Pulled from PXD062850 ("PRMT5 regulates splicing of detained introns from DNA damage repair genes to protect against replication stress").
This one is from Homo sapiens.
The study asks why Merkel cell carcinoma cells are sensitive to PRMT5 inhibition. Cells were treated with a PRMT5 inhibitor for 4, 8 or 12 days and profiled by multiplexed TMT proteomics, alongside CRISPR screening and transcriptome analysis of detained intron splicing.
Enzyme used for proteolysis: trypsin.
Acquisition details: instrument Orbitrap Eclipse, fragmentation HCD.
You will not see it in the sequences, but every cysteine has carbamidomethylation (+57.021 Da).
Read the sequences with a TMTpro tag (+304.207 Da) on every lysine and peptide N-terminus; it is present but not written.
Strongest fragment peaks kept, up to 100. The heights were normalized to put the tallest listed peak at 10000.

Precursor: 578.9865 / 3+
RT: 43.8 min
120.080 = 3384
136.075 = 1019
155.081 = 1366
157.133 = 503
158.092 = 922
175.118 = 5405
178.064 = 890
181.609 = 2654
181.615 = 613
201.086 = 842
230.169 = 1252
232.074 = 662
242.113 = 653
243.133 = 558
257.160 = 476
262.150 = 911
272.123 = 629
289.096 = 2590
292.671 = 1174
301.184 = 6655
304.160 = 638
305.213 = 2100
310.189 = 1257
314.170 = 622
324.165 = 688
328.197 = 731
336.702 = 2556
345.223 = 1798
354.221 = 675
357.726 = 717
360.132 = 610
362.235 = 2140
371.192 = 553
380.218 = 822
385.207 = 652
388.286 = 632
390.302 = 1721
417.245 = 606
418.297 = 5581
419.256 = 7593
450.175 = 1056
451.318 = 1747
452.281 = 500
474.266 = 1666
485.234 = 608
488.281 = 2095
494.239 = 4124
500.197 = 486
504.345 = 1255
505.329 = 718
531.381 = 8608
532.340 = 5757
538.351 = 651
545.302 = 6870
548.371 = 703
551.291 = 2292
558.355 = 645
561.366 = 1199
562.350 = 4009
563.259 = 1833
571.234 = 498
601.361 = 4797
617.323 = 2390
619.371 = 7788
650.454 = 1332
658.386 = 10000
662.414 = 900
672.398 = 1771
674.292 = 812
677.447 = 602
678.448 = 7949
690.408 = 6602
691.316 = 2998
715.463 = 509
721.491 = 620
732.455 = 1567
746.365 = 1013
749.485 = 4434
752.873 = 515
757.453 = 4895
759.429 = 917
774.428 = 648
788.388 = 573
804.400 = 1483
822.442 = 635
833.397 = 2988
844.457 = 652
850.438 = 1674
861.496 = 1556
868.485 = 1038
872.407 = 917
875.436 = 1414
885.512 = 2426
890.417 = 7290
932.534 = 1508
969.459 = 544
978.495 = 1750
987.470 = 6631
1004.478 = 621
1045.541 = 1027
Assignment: NISACQVIAEAVR
Estimated probability: 99%
Other candidates: none
Monoisotopic mass: 1733.9419 Da; Error: -2.4 ppm; Backbone bonds with an ion: 11 of 12; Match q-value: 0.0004; Source protein: T-complex protein 1 subunit eta (CCT7, Q99832); Residues: 25-37; Protein's organism: Homo sapiens; Neutral mass: 1733.938 Da
Fragment annotation: 158.09 y1-NH3+, 175.12 y1+, 257.16 y2-NH3+, 272.12 internal AEA, 305.21 intact tag, 314.17 internal IAE, 328.20 y3-NH3+, 345.22 y3+, 360.13 internal ACQ, 371.19 internal AEAV, 385.21 internal IAEA, 419.26 b1+, 474.27 y4+, 504.35 a2+, 532.34 b2+, 545.30 y5+, 601.36 b3-H2O+, 619.37 b3+, 658.39 y6+, 662.41 a4+, 672.40 b4-H2O+, 690.41 b4+, 757.45 y7+, 822.44 a5+, 850.44 b5+, 868.49 y8-NH3+, 885.51 y8+, 978.50 b6+, 1045.54 y9+